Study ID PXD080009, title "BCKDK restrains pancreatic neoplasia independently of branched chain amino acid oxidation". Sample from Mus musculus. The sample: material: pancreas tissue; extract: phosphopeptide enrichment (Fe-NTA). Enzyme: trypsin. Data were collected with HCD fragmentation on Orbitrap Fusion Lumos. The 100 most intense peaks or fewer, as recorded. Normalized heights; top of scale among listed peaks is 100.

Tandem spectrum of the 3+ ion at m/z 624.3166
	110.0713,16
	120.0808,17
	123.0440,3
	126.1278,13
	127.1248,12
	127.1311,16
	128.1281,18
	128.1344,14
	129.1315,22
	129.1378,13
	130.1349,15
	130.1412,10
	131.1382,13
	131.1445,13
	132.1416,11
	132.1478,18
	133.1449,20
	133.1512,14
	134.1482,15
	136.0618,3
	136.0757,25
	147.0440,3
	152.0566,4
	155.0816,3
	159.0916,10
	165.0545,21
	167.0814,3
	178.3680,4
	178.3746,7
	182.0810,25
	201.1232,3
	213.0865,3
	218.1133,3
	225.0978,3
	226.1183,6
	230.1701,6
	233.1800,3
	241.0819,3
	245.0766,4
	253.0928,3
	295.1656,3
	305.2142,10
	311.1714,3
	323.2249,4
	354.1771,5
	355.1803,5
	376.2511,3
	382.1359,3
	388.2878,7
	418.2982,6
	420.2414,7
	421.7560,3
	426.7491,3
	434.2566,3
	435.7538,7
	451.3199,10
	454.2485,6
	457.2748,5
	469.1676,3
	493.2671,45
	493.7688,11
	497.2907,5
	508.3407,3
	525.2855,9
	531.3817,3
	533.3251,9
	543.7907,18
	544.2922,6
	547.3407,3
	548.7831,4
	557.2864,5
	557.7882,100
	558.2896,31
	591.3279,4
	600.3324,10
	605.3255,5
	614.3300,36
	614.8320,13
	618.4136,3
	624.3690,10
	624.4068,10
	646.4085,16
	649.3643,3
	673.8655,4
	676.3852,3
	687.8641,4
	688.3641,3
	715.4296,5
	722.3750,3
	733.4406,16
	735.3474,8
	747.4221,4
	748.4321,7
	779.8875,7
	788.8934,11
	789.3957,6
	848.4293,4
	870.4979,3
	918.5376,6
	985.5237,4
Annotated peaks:
182.0810  y1
295.1656  y2
420.2414  b1
533.3251  b2
646.4085  b3
733.4406  b4
870.4979  b5
435.7538  b5²⁺
985.5237  b6
493.2671  b6²⁺
557.7882  b7²⁺
614.3300  b8²⁺
687.8641  b9²⁺
788.8934  b11²⁺
715.4296  b4-H2O
426.7491  b5-H2O²⁺
548.7831  b7-H2O²⁺
605.3255  b8-H2O²⁺
722.3750  b10-H2O²⁺
779.8875  b11-H2O²⁺
618.4136  a3
201.1232  internal IS
225.0978  internal SH
245.0766  internal DE
253.0928  internal HD
382.1359  internal HDE
469.1676  internal SHDE
110.0713  imm. H
120.0808  imm. F
136.0757  imm. Y
305.2142  cleaved tag
126.1278  reporter ion
127.1248  reporter ion
127.1311  reporter ion
128.1281  reporter ion
128.1344  reporter ion
129.1315  reporter ion
129.1378  reporter ion
130.1349  reporter ion
130.1412  reporter ion
131.1382  reporter ion
131.1445  reporter ion
132.1416  reporter ion
132.1478  reporter ion
133.1449  reporter ion
133.1512  reporter ion
134.1482  reporter ion
493.7688  b6²⁺+i
558.2896  b7²⁺+i
614.8320  b8²⁺+i
688.3641  b9²⁺+i
789.3957  b11²⁺+i
Top candidate: (tmtpro)-DLISHDELFSDIY, probability 99%
Elemental formula: C79[13C]7H128N16[15N]2O28
Error: -2.2 ppm
Matched intensity: 73%
Backbone bonds with an ion: 11 of 12
Protein: Translationally-controlled tumor protein (Tpt1, P63028)
Location: 6-18
Organism: Mus musculus
Cleavage: one end was not made by the enzyme
Order not shown by the fragments: S10-D11